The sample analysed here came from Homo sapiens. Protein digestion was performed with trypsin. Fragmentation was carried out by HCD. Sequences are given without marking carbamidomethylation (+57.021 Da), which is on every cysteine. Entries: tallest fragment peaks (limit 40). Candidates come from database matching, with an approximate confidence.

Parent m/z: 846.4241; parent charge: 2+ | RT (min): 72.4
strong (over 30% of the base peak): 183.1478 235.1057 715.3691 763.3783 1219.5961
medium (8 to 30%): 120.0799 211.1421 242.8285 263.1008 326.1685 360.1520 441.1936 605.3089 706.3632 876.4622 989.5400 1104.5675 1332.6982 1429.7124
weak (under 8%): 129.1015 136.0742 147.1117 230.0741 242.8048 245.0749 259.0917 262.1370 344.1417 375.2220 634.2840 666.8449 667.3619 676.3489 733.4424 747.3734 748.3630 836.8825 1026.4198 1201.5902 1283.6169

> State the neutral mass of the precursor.
Computed: 1690.834 Da. Method: (m/z − 1.00728) × 2.

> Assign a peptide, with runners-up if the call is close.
{"DFPLN(+0.98)DLLSATELDK": 0.99}

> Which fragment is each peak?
[(120.0799, "imm(F)"), (129.1015, "y1-H2O"), (147.1117, "y1"), (183.1478, "internal PL-CO"), (211.1421, "internal PL"), (235.1057, "a2"), (262.1370, "y2"), (263.1008, "b2"), (326.1685, "internal PLN(+0.98)"), (344.1417, "internal LN(+0.98)D"), (360.1520, "b3"), (375.2220, "y3"), (441.1936, "internal PLN(+0.98)D"), (605.3089, "y5"), (666.8449, "y12^2"), (667.3619, "internal PLN(+0.98)DLL"), (676.3489, "y6"), (706.3632, "y13-H2O^2"), (715.3691, "y13^2"), (763.3783, "y7"), (876.4622, "y8"), (989.5400, "y9"), (1104.5675, "y10"), (1201.5902, "y11-H2O"), (1219.5961, "y11"), (1429.7124, "y13")]

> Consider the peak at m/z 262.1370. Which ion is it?
Identity of m/z 262.1370: y2 - the last 2 residues (DK), charge 1+.

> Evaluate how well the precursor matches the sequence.
That is an error of +2.1 ppm, since the calculated m/z is 846.4224.

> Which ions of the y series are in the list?
y1, y2, y3, y5, y6, y7, y8, y9, y10, y11, y12 and y13.

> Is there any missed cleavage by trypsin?
Count: 0.